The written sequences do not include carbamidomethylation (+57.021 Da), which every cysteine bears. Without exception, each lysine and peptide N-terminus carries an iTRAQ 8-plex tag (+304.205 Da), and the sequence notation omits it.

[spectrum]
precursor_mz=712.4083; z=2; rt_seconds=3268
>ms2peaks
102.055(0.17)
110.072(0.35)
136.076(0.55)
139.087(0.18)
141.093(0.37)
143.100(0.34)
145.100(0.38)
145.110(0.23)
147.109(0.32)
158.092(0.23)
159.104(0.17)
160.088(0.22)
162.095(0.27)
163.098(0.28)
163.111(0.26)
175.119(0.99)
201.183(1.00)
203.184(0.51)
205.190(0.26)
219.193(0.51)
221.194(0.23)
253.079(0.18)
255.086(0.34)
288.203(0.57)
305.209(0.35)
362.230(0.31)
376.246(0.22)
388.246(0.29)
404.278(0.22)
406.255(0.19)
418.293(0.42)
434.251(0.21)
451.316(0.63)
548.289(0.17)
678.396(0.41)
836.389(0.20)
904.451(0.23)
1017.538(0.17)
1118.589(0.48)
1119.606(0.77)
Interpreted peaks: 136.076 [imm Y]; 158.092 [y1-NH3]; 175.119 [y1]; 362.230 [b1]; 678.396 [y5]
Potential peptides:
1) GGIVDNILYR: high, 90%
PTMs: only the fixed ones; Elemental formula: C57[13C]7H106N17[15N]O18; Monoisotopic mass: 1422.8138 Da; Mass error: -8.2 ppm; Order not fixed by the main ion series: G2-D5, N6-Y9

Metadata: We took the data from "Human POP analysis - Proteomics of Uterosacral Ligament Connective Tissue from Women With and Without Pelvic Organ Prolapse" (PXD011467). Species: Homo sapiens. Conditions of this sample: material: uterosacral ligament connective tissue. Digestion protease: trypsin. Tandem mass spectra were obtained on Q Exactive.